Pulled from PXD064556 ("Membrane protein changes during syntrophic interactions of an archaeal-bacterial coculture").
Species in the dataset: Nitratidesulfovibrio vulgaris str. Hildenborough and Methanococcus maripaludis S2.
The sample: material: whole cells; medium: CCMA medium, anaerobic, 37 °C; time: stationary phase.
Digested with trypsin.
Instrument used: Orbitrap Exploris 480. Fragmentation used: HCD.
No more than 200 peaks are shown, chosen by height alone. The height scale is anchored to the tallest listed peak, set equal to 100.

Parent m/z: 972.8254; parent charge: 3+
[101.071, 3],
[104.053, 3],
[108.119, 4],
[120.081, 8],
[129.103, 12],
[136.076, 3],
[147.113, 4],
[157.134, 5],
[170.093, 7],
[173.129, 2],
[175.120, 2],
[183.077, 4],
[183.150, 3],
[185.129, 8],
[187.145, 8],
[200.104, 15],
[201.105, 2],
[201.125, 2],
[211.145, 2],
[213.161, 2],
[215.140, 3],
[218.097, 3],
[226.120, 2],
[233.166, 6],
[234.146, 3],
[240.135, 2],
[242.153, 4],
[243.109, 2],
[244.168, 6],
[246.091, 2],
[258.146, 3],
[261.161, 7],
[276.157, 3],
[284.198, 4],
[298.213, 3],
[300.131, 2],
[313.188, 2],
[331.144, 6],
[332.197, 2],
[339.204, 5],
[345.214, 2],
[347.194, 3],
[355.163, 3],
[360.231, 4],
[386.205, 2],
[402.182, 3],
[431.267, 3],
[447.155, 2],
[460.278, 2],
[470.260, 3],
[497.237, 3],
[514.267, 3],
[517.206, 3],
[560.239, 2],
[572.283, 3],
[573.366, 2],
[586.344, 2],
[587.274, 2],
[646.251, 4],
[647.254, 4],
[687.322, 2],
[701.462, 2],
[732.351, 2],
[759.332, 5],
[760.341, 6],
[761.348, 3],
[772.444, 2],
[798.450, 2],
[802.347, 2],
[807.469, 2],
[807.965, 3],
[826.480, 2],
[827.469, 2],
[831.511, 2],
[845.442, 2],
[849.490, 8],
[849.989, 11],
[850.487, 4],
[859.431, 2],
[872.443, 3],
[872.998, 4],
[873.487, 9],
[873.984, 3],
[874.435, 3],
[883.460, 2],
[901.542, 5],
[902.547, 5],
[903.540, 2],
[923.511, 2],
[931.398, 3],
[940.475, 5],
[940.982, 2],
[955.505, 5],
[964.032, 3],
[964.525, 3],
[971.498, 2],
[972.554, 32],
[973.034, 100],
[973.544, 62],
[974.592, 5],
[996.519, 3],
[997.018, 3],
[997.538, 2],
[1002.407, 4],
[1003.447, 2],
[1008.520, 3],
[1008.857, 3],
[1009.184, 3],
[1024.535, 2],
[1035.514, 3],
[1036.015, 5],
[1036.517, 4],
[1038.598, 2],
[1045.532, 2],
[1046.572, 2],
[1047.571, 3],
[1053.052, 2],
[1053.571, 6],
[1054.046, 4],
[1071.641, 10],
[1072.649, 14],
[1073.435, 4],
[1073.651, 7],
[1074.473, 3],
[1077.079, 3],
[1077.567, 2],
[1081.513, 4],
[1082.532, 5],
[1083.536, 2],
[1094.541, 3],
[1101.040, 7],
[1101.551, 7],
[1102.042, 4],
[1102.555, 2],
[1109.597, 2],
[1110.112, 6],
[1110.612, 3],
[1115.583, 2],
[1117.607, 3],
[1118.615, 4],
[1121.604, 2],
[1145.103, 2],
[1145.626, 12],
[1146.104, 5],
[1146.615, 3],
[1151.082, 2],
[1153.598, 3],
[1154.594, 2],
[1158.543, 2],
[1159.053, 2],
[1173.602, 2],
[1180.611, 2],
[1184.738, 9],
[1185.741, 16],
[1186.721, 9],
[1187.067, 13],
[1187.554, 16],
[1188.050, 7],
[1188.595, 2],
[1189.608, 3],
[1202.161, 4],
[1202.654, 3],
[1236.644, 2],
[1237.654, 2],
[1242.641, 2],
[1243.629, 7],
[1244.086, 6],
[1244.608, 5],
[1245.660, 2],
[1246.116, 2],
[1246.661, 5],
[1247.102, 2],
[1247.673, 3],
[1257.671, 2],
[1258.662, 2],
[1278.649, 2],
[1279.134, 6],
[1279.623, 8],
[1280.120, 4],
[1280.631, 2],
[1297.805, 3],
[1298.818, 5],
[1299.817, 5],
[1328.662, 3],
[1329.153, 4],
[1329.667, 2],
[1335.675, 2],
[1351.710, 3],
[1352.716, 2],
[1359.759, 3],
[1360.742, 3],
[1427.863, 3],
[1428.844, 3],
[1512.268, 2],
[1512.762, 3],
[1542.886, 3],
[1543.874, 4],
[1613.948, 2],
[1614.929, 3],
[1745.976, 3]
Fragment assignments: 175.120 y1 +R, 572.283 y4 +SFY, 687.322 y5 +D, 802.347 y6 +D, 931.398 y7 +E, 1002.407 y8 +A, 1073.435 y9 +A, 1035.514 y18^2+, 1101.040 y19^2+ +M, 1158.543 y20^2+ +D, 1279.134 y23^2+ +ALG, 1328.662 y24^2+ +V, 261.161 b2 +FL, 360.231 b3 +V, 431.267 b4 +A, 1115.583 b21^2+, 759.332 y13-H2O^2+, 997.538 b10-H2O, 1153.598 b11-H2O, 233.166 a2, 104.053 immonium M, 120.081 immonium F, 136.076 immonium Y, 1036.015 y18^2+ 13C, 1036.517 y18^2+ 13C2, 1101.551 y19^2+ 13C, 1154.594 b11-H2O 13C, 1159.053 y20^2+ 13C, 1329.153 y24^2+ 13C
First choice: FLVALGDMPARLPMAFLAAEDDSFYR - 0.90
Formula: C134H202N32O37S2
Calculated mass: 2915.4350 Da
Intensity explained: 12%
Backbone bonds with an ion: 13 of 25
Protein match: Penicillin-binding protein 1A (DVU_0633, Q72EE5)
Residues: 68-93
Precursor neutral mass: 2915.454 Da
Stretches of unproven order: F1-L2, L5-G6, P9-L17, S23-Y25
Likely co-fragmented peptide: AQMADEIIVAAEKLLAEK, charge 2, m/z 972.04; its peaks: 147.113 y1, 200.104 b2, 276.157 y2, 331.144 b3, 347.194 y3, 402.182 b4, 460.278 y4, 517.206 b5, 573.366 y5, 646.251 b6, 701.462 y6, 901.542 y8, 1071.641 y10, 1184.738 y11